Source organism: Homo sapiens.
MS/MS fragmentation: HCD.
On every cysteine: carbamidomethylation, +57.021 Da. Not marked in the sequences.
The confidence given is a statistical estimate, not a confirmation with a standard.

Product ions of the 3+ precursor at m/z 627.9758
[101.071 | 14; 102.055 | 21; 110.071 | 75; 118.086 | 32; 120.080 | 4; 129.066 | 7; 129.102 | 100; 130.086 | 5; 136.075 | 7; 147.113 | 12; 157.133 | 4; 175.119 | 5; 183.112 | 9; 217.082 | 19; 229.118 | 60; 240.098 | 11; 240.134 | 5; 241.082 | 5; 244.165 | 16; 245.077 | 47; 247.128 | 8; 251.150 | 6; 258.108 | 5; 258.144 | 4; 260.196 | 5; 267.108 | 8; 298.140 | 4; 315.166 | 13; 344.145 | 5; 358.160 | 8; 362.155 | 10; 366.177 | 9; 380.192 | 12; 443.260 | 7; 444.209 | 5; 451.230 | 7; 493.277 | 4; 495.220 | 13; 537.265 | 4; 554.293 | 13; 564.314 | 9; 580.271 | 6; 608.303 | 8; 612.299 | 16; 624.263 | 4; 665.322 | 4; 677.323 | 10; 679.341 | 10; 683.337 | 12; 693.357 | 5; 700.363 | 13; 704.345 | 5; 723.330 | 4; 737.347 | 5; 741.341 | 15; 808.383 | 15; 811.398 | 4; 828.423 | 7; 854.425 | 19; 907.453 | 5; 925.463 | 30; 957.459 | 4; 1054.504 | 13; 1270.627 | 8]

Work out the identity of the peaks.
- 110.07: immonium H
- 229.12: y2-H2O
- 245.08: int(DE)
- 118.09: y1
- 925.46: y8
- 102.06: immonium E
- 217.08: int(DE-CO)
- 854.43: y7
- 612.30: y5
- 741.34: y6
- 101.07: immonium Q
- 315.17: b3
- 1054.50: y9
- 495.22: int(EHID)
- 554.29: b5-H2O
- 700.36: b6
- 683.34: b6-NH3
- 380.19: int(IEH)
- 240.10: int(EQ-H2O)
- 362.16: y3
- 366.18: int(HID)
- 247.13: y2
- 267.11: int(EH)
- 358.16: int(IDE)
- 1270.63: b11
- 451.23: int(AIEH)
- 828.42: b7
- 443.26: b4
- 251.15: int(HI)
- 240.13: int(EK-H2O)
- 907.45: y8-H2O
- 704.35: b12++
- 344.15: y3-H2O
- 258.11: int(EQ)
- 444.21: int(GEKE)
- 493.28: int(IEHI)
- 723.33: y6-H2O
- 298.14: b3-NH3
- 258.14: int(EK)
- 957.46: b8
- 811.40: b7-NH3

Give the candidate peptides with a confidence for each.
KGEKEQQEAIEHIDEV (secure)

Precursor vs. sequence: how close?
Using the theoretical m/z of 627.9778, one obtains an error of -3.2 ppm.

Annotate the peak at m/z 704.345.
That peak, m/z 704.345, is b12++: the first 12 residues (KGEKEQQEAIEH), charge 2+.